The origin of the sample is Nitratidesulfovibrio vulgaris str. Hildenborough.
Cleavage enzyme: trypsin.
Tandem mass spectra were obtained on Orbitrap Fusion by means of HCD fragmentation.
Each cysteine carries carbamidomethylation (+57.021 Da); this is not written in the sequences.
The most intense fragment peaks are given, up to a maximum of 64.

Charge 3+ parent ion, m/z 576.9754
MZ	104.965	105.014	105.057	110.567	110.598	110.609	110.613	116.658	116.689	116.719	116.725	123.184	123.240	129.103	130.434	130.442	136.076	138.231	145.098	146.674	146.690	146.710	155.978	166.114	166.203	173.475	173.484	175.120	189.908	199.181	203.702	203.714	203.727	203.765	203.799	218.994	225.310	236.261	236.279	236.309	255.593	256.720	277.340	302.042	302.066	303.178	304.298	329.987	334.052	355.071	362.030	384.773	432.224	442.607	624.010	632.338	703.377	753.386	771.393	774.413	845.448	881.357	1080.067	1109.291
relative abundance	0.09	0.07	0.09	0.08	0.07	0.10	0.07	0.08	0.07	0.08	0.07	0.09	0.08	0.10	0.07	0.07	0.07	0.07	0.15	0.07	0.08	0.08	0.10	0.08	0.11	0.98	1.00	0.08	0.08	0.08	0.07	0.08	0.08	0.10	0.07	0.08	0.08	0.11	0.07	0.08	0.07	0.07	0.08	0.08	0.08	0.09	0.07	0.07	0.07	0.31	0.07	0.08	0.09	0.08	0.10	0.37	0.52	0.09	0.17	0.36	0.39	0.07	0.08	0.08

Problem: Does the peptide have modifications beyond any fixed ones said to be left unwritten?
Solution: No modifications to list.

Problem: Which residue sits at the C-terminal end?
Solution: Arginine (R).

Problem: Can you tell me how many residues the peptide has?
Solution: 16 residues in total.

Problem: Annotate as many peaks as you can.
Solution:
ion	m/z
y1 +R	175.120
y2 +Q	303.178
y3 +E	432.224
y5 +SI	632.338
y6 +A	703.377
y7 +A	774.413
y8 +A	845.448
b7	771.393
b7-18	753.386
a2	145.098

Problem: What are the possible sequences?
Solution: TAELVQEIAAASIEQR (confidence 0.99)

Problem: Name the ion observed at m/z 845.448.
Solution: m/z 845.448 corresponds to y8, i.e. the last 8 residues (AAASIEQR), charge 1+.

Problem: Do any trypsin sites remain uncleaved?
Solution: None present.

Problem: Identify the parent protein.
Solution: Methyl-accepting chemotaxis protein (DVU_1962, Q72AN0), residues 602 to 617.